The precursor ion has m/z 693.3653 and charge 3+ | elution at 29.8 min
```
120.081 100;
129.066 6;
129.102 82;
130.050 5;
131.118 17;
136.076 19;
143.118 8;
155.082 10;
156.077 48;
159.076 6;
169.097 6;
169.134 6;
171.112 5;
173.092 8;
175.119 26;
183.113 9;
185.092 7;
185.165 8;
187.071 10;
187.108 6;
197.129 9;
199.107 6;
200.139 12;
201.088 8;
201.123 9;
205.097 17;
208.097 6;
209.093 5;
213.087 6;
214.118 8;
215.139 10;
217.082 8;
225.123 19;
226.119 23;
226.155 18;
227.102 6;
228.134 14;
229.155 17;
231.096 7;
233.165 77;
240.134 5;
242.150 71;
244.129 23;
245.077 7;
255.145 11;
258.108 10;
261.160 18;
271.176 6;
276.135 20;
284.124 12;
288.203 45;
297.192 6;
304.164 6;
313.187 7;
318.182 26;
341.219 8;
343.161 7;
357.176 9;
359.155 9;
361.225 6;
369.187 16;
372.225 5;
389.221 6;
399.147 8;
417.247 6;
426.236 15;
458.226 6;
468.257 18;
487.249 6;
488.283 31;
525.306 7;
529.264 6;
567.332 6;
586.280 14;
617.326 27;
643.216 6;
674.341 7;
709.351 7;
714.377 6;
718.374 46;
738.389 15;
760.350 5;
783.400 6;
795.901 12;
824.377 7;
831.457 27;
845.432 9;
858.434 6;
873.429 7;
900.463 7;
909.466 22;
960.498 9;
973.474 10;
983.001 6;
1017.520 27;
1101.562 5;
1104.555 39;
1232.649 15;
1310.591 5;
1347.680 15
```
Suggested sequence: LFGAVDKDKSGELTEAELR
Estimated probability: 99%
Modifications: none
Formula: C90H148N24O32
Monoisotopic mass: 2077.0691 Da
Error: +2.4 ppm
Intensity explained: 56%
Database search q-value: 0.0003
Ions assigned: 120.081: imm. F, 233.165: a2+, 718.374: y6+, 288.203: y2+, 1104.555: y10+, 488.283: b5+, 831.457: y7+, 1017.520: y9+, 617.326: y5+, 175.119: y1+, 318.182: b3+, 244.129: internal DK, 909.466: y17++, 276.135: internal FGA, 261.160: b2+, 205.097: internal FG, 1232.649: y11+, 1347.680: y12+, 738.389: y13++, 228.134: internal GAV, 795.901: b15++, 215.139: internal LT, 187.071: internal GE, 359.155: internal DKD, 197.129: internal LT-H2O, 960.498: y8+, 845.432: y15++, 143.118: internal AV-CO, 201.088: internal EA, 173.092: internal EA-CO, 674.341: y12++, 231.096: internal TE, 343.161: internal GAVD, 900.463: y17-H2O++, 361.225: a4+, 213.087: internal TE-H2O, 271.176: y2-NH3+, 417.247: y3+, 159.076: internal GE-CO, 714.377: b7-NH3+, 983.001: y18++, 487.249: internal DKDK, 389.221: b4+, 129.066: internal GA, 458.226: internal VDKD, 1101.562: b11-NH3+, 171.112: internal AV, 372.225: internal KDK

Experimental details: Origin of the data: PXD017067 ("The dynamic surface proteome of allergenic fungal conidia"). The peptides come from proteins digested with trypsin. The measurements were made on Q Exactive.